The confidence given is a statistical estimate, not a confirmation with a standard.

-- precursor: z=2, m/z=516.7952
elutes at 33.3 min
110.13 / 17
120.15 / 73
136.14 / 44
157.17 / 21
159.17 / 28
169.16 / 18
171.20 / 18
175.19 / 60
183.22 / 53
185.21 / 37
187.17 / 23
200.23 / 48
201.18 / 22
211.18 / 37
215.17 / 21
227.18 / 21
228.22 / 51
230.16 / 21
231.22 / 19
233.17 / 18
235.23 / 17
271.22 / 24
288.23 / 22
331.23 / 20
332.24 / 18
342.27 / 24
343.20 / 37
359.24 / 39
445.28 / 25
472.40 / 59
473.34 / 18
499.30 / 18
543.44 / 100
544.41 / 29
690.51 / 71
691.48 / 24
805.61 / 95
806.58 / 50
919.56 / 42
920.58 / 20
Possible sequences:
1. LNDFALAIR [very strong, 99%]
Formula: C47H77N13O13 | Mass error: -0.5 ppm | Explained intensity: 67% | Backbone bonds with an ion: 8 of 8 | Taxon: Apis mellifera
Peak annotations: {"imm. F": 120.15, "y1-H2O": 157.17, "y1": 175.19, "a2": 200.23, "b2-NH3": 211.18, "b2": 228.22, "y2-NH3": 271.22, "y2": 288.23, "y3-NH3": 342.27, "b3": 343.20, "y3": 359.24, "y4": 472.40, "y4 isotope": 473.34, "y5": 543.44, "y5 isotope": 544.41, "y6": 690.51, "y6 isotope": 691.48, "y7": 805.61, "y7 isotope": 806.58, "y8": 919.56, "y8 isotope": 920.58}

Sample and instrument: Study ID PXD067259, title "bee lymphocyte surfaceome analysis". The sample material stems from Apis mellifera. Experimental condition: material: hemocytes; extract: cell-surface tryptic shaving peptides. The proteins were cleaved with trypsin. How were the spectra acquired? On Orbitrap Exploris 240, using HCD. Low-resolution MS/MS; allow 0.5 m/z on fragment masses.